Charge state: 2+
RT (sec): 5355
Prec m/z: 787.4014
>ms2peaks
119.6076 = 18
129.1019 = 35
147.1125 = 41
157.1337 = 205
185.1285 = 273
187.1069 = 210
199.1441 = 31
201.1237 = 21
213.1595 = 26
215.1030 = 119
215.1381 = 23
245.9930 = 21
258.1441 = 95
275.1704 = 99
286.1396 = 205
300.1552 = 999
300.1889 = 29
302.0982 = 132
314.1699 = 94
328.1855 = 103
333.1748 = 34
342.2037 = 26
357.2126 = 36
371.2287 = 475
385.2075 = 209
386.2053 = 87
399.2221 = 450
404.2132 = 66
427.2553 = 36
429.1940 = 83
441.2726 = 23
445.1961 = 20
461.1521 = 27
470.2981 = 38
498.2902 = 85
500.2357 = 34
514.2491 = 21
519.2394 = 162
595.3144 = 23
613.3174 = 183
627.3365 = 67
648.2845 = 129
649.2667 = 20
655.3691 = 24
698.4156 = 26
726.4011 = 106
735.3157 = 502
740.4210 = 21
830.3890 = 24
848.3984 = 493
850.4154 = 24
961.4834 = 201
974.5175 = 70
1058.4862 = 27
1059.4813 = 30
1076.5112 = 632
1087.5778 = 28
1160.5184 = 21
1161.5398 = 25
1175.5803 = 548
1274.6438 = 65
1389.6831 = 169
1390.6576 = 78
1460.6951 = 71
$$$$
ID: IADVVDIISEDEQK [99%]
Mods: none; Precursor mass error: -0.0 ppm; Backbone bonds with an ion: 13 of 13; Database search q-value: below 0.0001; Source protein: Probable septum site-determining protein MinC (minC, A0A3Q8C9B4); Residues: 173-186; Precursor neutral mass: 1572.788 Da; Stretches of unproven order: none
Fragment annotation: {"129.1019": "y1-H2O", "147.1125": "y1", "157.1337": "a2", "185.1285": "b2", "187.1069": "DV-CO internal", "199.1441": "VV internal", "201.1237": "IS internal", "215.1030": "DV internal", "258.1441": "y2-NH3", "275.1704": "y2", "286.1396": "ADV internal", "300.1552": "b3", "314.1699": "DVV internal", "328.1855": "VDI internal", "342.2037": "DII internal", "371.2287": "a4", "385.2075": "ADVV internal", "386.2053": "y3-H2O", "399.2221": "b4", "404.2132": "y3", "427.2553": "VVDI internal", "429.1940": "DVVD internal", "441.2726": "VDII internal", "461.1521": "SEDE internal", "470.2981": "a5", "498.2902": "b5", "519.2394": "y4", "595.3144": "b6-H2O", "613.3174": "b6", "648.2845": "y5", "726.4011": "b7", "735.3157": "y6", "830.3890": "y7-H2O", "848.3984": "y7", "961.4834": "y8", "1058.4862": "y9-H2O", "1059.4813": "y9-NH3", "1076.5112": "y9", "1175.5803": "y10", "1274.6438": "y11", "1389.6831": "y12", "1460.6951": "y13"}

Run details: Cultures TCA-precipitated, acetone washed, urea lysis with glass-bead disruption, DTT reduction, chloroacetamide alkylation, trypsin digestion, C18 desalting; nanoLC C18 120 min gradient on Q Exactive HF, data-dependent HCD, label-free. The sample was digested using trypsin. These are HCD spectra acquired on Q Exactive HF.